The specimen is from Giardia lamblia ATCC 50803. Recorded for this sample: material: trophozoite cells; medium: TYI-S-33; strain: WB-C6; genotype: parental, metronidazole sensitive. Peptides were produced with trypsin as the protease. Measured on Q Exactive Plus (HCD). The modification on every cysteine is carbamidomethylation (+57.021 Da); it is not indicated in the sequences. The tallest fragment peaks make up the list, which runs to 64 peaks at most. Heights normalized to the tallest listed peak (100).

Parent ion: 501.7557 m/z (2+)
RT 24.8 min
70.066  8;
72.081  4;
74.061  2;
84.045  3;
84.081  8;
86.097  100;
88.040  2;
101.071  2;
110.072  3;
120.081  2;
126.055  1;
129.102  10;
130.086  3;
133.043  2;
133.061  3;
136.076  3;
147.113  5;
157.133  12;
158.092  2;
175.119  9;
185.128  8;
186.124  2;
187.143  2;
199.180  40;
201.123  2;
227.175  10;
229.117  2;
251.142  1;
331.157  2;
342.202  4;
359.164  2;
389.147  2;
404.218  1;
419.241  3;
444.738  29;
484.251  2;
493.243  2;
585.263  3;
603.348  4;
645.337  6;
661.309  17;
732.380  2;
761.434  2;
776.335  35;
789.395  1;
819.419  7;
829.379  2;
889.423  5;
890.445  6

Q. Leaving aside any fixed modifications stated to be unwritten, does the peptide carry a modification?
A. None to report.

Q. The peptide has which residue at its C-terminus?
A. Arginine, written R.

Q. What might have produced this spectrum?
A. IIDCPAGTR (99%)

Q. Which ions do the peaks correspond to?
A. 70.07: immonium P, 74.06: immonium T, 86.10: immonium L/I, 88.04: immonium D, 133.04: immonium C(cam), 158.09: y_1-NH3, 175.12: y_1, 199.18: a_2, 201.12: ID-CO internal, 227.18: b_2, 229.12: ID internal, 251.14: y_5++, 331.16: y_6++, 342.20: b_3, 389.15: IDC internal, 484.25: y_5-NH3, 493.24: prec-NH3++, 661.31: y_6, 776.34: y_7, 889.42: y_8
Apparently also in the isolation window: DSRPEPFR (2+, m/z 502.25): 359.16: b_3, 419.24: y_3, 585.26: b_5, 645.34: y_5, 829.38: b_7